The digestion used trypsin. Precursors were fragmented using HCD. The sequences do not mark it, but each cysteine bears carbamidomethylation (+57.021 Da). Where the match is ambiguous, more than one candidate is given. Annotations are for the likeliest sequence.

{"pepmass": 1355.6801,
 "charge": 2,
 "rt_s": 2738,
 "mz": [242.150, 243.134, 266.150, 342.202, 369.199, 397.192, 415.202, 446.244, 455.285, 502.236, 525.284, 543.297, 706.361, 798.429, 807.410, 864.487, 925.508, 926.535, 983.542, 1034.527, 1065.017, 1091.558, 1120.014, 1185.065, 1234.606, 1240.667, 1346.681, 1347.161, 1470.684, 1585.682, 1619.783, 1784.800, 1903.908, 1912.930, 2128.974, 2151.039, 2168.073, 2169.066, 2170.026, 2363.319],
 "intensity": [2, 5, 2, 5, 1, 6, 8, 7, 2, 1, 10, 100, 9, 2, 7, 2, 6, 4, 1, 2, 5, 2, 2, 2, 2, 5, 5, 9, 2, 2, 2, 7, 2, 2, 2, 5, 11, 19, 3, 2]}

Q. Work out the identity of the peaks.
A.
543.30 y5
2169.07 b19+i
2168.07 b19
706.36 y6
1347.16 precursor-17^2
1784.80 y16
446.24 y4
807.41 y7
397.19 int(PPAM)
2151.04 b19-17
342.20 b3
243.13 b2
1346.68 precursor-18^2
1240.67 b11
926.54 b8
1091.56 y10
1185.07 y21^2
1619.78 b14
1234.61 y22^2
1903.91 b17
1120.01 y20-17^2
266.15 int(PPA)
798.43 b7
1912.93 y17
455.29 b4
242.15 int(LQ)
1470.68 y13
1034.53 y9
983.54 b9

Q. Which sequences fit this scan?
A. LEVLQSQKGQESEYGNITYPPAMK
ID confidence: 99%
Close rivals: none

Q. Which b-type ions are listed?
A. b2, b3, b4, b7, b8, b9, b11, b14, b17 and b19.

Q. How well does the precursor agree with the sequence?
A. Against the calculated m/z of 1355.6733, the error is +5.0 ppm.